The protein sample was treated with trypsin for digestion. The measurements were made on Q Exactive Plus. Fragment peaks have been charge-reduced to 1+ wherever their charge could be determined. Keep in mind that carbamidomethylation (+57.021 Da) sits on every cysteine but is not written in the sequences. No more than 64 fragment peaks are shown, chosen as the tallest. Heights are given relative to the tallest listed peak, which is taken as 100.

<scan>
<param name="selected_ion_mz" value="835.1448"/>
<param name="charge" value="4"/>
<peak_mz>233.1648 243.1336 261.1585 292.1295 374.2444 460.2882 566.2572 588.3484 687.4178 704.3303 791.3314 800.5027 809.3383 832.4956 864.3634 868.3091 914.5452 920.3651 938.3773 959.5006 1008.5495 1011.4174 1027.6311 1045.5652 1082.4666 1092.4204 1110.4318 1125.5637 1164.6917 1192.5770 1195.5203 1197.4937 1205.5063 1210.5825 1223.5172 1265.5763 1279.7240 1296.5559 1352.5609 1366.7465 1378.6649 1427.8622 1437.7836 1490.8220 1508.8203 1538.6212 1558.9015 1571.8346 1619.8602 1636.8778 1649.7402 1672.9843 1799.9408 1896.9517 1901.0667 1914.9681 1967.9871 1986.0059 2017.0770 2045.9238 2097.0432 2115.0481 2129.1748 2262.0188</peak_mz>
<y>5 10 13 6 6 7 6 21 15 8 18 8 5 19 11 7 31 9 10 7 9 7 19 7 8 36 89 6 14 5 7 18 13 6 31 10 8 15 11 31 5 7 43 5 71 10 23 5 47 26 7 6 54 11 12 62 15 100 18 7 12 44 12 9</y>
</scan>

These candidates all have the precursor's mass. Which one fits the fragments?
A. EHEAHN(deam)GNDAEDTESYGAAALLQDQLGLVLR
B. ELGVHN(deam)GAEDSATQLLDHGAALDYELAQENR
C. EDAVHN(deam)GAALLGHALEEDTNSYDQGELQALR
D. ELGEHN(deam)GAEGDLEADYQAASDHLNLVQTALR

Answer: D
The b and y ion matches total 1 for A, 1 for B, 1 for C and 24 for D.

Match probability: 95%
Interpreted peaks:
* 1986.01 = y18
* 1110.43 = b11
* 1508.82 = y14
* 1914.97 = y17
* 1799.94 = y16
* 1619.86 = y15-NH3
* 2115.05 = y19
* 1437.78 = y13
* 1092.42 = b11-H2O
* 914.55 = y8
* 1366.75 = y12
* 1223.52 = b12
* 1636.88 = y15
* 588.35 = y5
* 1027.63 = y9
* 791.33 = b8-H2O
* 687.42 = y6
* 1967.99 = y18-H2O
* 1164.69 = y10
* 1205.51 = b12-H2O
* 2097.04 = y19-H2O
* 1896.95 = y17-H2O
* 1352.56 = b13
* 1538.62 = b15
* 938.38 = b9
* 243.13 = b2
* 920.37 = b9-H2O
* 1279.72 = y11
* 800.50 = y7
* 1195.52 = a12
* 460.29 = y4
* 566.26 = b5
* 292.13 = internal-YQ
* 1490.82 = y14-H2O
* 809.34 = b8